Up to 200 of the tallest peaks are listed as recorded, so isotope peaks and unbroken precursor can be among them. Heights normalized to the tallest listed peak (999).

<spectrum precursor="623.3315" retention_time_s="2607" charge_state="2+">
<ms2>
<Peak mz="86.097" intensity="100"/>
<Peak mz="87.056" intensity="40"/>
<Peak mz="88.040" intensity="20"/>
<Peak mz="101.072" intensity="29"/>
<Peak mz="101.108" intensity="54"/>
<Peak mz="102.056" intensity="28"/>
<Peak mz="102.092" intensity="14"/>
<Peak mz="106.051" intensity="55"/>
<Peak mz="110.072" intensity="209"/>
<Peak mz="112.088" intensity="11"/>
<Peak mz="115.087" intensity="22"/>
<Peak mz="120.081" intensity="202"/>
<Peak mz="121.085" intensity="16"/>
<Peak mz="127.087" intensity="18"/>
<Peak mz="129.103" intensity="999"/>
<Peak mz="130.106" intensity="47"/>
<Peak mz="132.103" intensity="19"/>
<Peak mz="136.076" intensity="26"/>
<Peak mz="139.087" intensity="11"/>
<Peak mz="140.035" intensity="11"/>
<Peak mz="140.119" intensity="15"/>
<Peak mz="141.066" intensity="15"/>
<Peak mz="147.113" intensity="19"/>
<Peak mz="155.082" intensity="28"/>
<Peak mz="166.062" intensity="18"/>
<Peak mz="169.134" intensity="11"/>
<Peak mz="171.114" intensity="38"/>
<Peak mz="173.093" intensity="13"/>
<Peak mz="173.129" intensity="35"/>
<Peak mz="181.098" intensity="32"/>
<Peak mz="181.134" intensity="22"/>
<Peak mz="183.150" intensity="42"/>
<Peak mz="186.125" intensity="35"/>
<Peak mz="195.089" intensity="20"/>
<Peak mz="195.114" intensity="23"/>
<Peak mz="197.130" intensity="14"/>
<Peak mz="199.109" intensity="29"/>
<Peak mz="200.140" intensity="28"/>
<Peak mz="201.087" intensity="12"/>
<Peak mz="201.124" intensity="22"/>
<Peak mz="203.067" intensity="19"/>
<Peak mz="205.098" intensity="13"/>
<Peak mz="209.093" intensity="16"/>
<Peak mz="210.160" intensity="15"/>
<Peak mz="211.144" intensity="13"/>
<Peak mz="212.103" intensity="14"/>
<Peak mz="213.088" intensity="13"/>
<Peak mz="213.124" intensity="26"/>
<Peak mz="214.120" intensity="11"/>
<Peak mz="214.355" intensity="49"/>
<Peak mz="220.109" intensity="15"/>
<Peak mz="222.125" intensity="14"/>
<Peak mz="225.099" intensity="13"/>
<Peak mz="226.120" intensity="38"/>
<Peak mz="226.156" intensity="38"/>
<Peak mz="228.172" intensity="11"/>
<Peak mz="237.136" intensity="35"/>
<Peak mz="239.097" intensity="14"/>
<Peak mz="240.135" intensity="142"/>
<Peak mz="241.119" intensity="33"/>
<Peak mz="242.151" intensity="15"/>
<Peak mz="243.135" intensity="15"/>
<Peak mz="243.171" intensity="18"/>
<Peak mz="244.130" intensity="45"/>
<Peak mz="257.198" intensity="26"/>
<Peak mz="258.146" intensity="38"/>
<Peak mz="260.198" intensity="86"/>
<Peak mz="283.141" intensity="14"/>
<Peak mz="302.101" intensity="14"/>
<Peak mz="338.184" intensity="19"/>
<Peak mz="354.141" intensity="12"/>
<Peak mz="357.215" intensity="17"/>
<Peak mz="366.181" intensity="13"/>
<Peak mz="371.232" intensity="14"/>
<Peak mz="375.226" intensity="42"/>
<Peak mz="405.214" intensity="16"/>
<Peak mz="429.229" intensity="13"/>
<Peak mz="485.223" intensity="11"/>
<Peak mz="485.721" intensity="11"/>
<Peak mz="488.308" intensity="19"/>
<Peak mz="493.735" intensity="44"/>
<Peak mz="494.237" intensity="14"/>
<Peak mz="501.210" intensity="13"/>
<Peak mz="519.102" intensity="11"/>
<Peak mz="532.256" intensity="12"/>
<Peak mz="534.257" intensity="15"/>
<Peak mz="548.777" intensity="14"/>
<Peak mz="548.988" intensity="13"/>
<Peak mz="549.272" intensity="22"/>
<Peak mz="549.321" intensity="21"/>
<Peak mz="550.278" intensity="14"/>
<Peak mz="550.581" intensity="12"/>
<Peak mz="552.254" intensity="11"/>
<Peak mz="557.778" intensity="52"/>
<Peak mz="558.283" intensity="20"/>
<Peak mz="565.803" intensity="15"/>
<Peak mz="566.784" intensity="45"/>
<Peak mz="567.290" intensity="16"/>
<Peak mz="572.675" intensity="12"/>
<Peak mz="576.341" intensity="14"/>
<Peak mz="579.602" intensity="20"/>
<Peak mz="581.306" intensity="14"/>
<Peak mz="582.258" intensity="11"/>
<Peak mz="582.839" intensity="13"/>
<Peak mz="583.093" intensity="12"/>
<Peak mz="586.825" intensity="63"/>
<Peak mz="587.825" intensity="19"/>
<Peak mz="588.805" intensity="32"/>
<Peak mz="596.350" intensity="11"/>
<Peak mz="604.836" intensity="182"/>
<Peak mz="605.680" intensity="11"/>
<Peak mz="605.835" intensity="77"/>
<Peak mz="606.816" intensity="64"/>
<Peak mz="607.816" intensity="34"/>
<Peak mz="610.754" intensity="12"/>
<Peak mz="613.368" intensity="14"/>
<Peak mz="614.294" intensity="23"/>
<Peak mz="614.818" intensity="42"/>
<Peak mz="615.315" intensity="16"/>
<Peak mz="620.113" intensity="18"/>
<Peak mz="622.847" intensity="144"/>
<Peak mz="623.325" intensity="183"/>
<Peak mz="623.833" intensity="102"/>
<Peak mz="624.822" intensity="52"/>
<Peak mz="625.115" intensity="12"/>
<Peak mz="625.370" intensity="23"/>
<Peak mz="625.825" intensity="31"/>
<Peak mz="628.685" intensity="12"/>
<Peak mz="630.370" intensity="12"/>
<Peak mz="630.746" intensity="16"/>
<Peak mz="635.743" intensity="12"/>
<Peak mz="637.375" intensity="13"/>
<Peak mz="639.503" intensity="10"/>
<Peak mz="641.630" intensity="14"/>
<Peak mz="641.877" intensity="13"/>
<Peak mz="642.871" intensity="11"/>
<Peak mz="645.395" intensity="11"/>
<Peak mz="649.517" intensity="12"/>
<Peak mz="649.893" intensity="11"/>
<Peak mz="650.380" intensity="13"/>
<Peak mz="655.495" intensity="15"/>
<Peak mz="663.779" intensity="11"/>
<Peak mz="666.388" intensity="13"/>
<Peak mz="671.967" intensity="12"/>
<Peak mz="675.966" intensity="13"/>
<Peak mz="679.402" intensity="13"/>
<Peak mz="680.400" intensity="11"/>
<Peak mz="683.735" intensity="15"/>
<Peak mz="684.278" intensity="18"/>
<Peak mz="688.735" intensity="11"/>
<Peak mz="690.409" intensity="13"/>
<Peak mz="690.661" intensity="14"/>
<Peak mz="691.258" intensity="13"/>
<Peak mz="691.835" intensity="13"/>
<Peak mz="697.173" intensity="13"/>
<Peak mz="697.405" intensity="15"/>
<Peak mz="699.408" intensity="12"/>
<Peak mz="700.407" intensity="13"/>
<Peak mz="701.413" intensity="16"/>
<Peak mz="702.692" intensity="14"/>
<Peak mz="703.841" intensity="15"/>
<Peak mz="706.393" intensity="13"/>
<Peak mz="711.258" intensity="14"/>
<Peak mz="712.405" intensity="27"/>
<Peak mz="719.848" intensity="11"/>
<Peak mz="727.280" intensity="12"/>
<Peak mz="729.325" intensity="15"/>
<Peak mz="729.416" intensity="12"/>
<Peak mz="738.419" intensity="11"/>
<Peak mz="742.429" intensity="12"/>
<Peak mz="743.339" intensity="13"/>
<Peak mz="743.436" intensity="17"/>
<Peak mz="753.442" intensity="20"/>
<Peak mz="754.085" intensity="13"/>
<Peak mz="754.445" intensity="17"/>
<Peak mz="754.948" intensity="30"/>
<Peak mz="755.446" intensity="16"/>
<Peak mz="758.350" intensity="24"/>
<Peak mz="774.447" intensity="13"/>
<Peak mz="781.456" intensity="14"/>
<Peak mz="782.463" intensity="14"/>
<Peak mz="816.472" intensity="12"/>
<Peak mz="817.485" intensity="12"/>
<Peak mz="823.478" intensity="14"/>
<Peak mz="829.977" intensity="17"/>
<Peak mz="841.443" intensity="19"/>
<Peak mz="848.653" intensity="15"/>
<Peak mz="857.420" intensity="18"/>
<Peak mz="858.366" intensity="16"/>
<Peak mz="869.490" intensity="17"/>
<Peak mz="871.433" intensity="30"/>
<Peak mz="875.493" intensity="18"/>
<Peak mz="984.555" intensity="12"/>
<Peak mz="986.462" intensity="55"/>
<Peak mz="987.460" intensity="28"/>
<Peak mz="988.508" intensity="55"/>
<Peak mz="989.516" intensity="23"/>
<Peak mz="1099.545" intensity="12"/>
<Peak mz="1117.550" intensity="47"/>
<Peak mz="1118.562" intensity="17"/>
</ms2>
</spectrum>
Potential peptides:
* KEFESHLDKL: confident, 99%
Elemental formula: C56H88N14O18 | Precursor mass error: +6.7 ppm | Share of listed intensity explained: 33% | Bonds covered: 9 of 9 | From protein: N-lysine methyltransferase SMYD2 (SMYD2, Q9NRG4) | Residues: 132-141 | Species: Homo sapiens
Fragment annotation: 110.072: imm H, 120.081: imm F, 623.325: p++, 240.135: b2-H2O, 623.833: p++ isotope, 86.097: imm L/I, 260.198: y2, 988.508: y8, 986.462: b8, 101.108: a1, 557.778: b9++, 1117.550: y9, 493.735: b8++, 614.818: p-NH3++, 375.226: y3, 258.146: b2, 241.119: b2-NH3, 871.433: b7, 102.056: imm E, 987.460: b8 isotope, 712.405: y6, 758.350: b6, 989.516: y8 isotope, 625.370: y5, 549.272: b9-NH3++, 88.040: imm D, 558.283: b9++ isotope, 132.103: y1, 488.308: y4, 841.443: y7, 338.184: int. SHL, 243.171: y2-NH3, 1118.562: y9 isotope, 357.215: y3-H2O, 405.214: b3, 121.085: imm F isotope, 615.315: p-NH3++ isotope, 534.257: b4, 494.237: b8++ isotope, 548.777: b9-H2O++, 366.181: int. HLD, 501.210: int. FESH, 354.141: int. ESH, 1099.545: y9-H2O, 485.223: b8-NH3++, 485.721: b8-NH3++ isotope

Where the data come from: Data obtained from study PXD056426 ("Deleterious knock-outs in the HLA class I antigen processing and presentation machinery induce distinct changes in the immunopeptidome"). This one is from Homo sapiens. Conditions of this sample: strain: HAP1; material: cultured cells; extract: HLA class I immunopeptides (W6/32 immunoprecipitation). There was no protease digestion in this experiment. Instrument: Q Exactive HF, HCD.